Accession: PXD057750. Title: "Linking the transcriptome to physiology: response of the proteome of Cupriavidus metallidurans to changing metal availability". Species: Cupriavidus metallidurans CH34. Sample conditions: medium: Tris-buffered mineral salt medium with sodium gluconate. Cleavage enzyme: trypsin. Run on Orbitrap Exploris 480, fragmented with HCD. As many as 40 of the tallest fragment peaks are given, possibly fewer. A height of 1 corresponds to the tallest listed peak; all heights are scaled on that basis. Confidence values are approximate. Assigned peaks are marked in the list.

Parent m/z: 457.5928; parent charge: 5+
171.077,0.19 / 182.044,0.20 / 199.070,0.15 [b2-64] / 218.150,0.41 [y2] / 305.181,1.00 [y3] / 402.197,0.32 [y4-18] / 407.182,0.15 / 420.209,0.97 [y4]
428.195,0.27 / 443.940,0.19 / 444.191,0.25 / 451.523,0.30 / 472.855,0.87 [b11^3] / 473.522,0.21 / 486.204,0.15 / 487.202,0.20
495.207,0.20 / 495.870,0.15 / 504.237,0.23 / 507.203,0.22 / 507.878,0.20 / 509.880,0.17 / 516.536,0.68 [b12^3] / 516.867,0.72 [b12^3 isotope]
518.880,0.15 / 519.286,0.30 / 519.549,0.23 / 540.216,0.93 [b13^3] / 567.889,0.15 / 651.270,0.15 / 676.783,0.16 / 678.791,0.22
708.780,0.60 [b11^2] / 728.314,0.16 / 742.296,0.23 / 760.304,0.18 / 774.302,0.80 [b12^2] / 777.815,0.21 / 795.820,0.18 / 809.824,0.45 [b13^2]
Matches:
#1 DM[Oxidation]HAC[Carbamidomethyl]HEHRPEMAM[Oxidation]VDSAK (85%)
Formula: C90H142N30O32S4 | Calculated mass: 2282.9289 Da | Mass error: -0.6 ppm | Matched intensity: 58% | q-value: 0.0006 | Protein match: Isocitrate dehydrogenase [NADP] (icdA, Q1LGX5) | Residues: 320-338 | Organism: Cupriavidus metallidurans | Neutral mass: 2282.928 Da | Residues whose order the peaks leave open: D1-E11, M14-V15, A18-K19